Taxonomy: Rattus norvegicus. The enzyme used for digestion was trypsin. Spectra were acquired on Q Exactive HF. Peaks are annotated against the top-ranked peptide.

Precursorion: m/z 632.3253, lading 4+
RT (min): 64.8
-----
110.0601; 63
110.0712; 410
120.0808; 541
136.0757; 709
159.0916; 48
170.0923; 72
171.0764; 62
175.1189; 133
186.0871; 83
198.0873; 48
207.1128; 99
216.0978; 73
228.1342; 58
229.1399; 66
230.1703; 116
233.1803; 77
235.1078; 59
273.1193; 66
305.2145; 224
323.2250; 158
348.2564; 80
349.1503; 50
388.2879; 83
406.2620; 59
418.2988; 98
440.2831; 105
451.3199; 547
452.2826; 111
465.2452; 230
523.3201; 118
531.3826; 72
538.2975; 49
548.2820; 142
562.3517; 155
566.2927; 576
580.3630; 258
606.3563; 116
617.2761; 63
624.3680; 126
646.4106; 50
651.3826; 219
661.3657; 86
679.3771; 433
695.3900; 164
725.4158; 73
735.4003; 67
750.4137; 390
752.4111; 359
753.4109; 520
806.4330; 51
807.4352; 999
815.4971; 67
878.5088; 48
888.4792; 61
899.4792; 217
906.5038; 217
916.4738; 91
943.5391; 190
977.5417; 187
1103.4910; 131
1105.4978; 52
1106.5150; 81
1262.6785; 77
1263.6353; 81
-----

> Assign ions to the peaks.
120.08 [imm F], 136.08 [imm Y], 186.09 [GQ internal], 198.09 [QS-H2O internal], 207.11 [AY-CO internal], 216.10 [QS internal], 228.13 [AGV internal], 235.11 [AY internal], 273.12 [GQS internal], 305.21 [tag ion], 349.15 [YGQ internal], 451.32 [y1+], 465.25 [b1+], 538.30 [a2+], 548.28 [b2-H2O+], 562.35 [y2-H2O+], 566.29 [b2+], 580.36 [y2+], 651.38 [a3+], 661.37 [b3-H2O+], 679.38 [b3+], 695.39 [y3+], 750.41 [b4+], 752.41 [y4+], 807.44 [b5+], 878.51 [a6+], 899.48 [y5+], 906.50 [b6+], 977.54 [b7+], 1263.64 [parent++]

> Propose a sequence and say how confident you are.
(tmtpro)-C(cam)TIAGVAYGQSSQFGDEK(tmtpro)
Posterior probability: 0.99

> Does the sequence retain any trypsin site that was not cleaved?
The peptide contains none.

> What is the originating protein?
Phospholipid-transporting ATPase (Atp8a1, A6JDA0), residues 424 to 441.

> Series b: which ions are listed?
b1, b2, b3, b4, b5, b6 and b7.